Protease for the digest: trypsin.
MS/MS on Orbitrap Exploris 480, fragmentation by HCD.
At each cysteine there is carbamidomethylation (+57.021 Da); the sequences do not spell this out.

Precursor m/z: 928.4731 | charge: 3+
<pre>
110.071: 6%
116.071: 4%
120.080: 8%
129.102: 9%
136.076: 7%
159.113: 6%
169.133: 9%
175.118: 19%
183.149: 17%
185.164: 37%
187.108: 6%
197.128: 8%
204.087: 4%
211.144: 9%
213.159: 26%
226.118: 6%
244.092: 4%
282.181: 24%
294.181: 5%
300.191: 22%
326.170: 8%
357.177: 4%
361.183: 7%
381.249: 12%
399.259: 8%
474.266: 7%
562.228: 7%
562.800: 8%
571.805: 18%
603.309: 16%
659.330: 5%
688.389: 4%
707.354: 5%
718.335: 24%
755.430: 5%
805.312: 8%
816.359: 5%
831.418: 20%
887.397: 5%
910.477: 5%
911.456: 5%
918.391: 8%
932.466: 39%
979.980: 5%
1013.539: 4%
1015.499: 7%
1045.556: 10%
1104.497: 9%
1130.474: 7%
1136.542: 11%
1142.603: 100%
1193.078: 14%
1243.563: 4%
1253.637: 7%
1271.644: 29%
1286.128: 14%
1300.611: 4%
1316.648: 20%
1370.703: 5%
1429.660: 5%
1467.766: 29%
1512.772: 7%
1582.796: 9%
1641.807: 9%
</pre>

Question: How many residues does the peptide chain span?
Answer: Residue count: 25.

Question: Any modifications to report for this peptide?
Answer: Modifications to report: none.

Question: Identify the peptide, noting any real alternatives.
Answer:
  VLSVLNEASCKDPVEPLTLDEIADR (99%)

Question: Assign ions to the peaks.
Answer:
| m/z | ion |
|---|---|
| 159.113 | int SV-CO |
| 169.133 | int PV-CO |
| 175.118 | y1 |
| 183.149 | int PL-CO |
| 185.164 | a2 |
| 187.108 | int SV |
| 197.128 | int PV |
| 211.144 | int PL |
| 213.159 | b2 |
| 244.092 | int NE |
| 282.181 | b3-H2O |
| 300.191 | b3 |
| 326.170 | int PVE |
| 357.177 | int LNE |
| 361.183 | y3 |
| 381.249 | b4-H2O |
| 399.259 | b4 |
| 474.266 | y4 |
| 562.800 | y10-H2O²⁺ |
| 571.805 | y10²⁺ |
| 603.309 | y5 |
| 707.354 | b13²⁺ |
| 718.335 | y6 |
| 755.430 | b7 |
| 831.418 | y7 |
| 932.466 | y8 |
| 1045.556 | y9 |
| 1136.542 | y20²⁺ |
| 1142.603 | y10 |
| 1193.078 | y21²⁺ |
| 1253.637 | y11-H2O |
| 1271.644 | y11 |
| 1286.128 | y23²⁺ |
| 1316.648 | b12 |
| 1370.703 | y12 |
| 1467.766 | y13 |
| 1512.772 | b14 |
| 1582.796 | y14 |
| 1641.807 | b15 |

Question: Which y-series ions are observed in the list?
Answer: y1, y3, y4, y5, y6, y7, y8, y9, y10, y11, y12, y13, y14, y20, y21 and y23.